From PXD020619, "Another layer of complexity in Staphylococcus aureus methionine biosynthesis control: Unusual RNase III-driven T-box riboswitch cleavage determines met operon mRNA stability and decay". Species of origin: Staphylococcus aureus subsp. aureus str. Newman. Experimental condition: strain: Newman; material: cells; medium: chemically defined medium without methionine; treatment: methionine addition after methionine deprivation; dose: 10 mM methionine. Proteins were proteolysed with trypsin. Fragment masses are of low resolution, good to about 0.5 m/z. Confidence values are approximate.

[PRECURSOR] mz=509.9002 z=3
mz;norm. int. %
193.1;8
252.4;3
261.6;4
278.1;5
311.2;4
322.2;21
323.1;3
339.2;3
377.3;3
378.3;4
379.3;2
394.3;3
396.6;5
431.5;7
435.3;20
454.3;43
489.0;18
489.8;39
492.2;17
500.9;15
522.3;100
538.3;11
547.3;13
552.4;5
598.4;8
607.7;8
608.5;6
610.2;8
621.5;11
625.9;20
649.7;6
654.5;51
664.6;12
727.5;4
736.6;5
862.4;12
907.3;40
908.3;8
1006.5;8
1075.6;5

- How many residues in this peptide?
  12 residues long.

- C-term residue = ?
  R, that is, arginine.

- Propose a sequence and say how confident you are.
  [Carbamidomethyl]-YGFHDDDVSIFR (prob. 85%)

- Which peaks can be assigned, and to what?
  y4 = 522.3, y11++ = 654.5, b7++ = 454.3, b7 = 907.3, y2 = 322.2, y3 = 435.3, y10++ = 625.9, b9++ = 547.3, y5 = 621.5, b9-H2O++ = 538.3, b7 M+1 = 908.3, a1 = 193.1, b8 = 1006.5, b6++ = 396.6, y6 = 736.6, b2 = 278.1, y9++ = 552.4, y5++ = 311.2, b5++ = 339.2

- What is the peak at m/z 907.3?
  m/z 907.3 is due to b7, that is, the first 7 residues (YGFHDDD), charge 1+.

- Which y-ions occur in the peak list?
  y2, y3, y4, y5, y6, y9, y10 and y11.